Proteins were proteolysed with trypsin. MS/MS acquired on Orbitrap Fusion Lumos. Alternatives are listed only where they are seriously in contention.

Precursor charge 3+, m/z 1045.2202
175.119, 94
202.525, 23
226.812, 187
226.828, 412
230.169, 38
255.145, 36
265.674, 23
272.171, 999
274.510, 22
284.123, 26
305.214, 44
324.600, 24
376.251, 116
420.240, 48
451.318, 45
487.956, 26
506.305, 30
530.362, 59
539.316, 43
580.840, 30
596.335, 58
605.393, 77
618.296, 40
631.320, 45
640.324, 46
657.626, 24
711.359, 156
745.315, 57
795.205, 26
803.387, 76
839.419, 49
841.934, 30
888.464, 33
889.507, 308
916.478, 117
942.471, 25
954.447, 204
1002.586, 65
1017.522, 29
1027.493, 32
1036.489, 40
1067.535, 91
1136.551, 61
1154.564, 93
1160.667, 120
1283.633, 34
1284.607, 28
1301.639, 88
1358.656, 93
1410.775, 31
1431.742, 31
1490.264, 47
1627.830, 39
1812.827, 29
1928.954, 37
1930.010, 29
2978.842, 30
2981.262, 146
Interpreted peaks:
ion	m/z
y1 +R	175.119
y2 +P	272.171
y5 +PFD	631.320
y7 +PK(+304.21)	1160.667
y7(2+)	580.840
b1 +(+304.21)-A	376.251
b2 +Y	539.316
b3 +G	596.335
b4 +D	711.359
b5 +Q	839.419
b6 +D	954.447
b7 +L	1067.535
b8 +S	1154.564
b9 +F	1301.639
b10 +G	1358.656
b20(2+)	1431.742
y2-17	255.145
b8-18	1136.551
b9-18	1283.633
b9-17	1284.607
internal GPE	284.123
internal PK(+304.21)	530.362
internal PK(+304.21)PFD	889.507
whole tag	305.214
Hits:
- (+304.21)-AYGDQDLSFGPEYIIPK(+304.21)PFDPR: 99%
Mods: a TMTpro tag on the N-terminus and a TMTpro tag on K17
Formula: C134[13C]14H219N29[15N]4O41
Calculated mass: 3132.6417 Da
Precursor error: -0.9 ppm
Cleavages seen: 14 of 21
Termini: one end was not made by the enzyme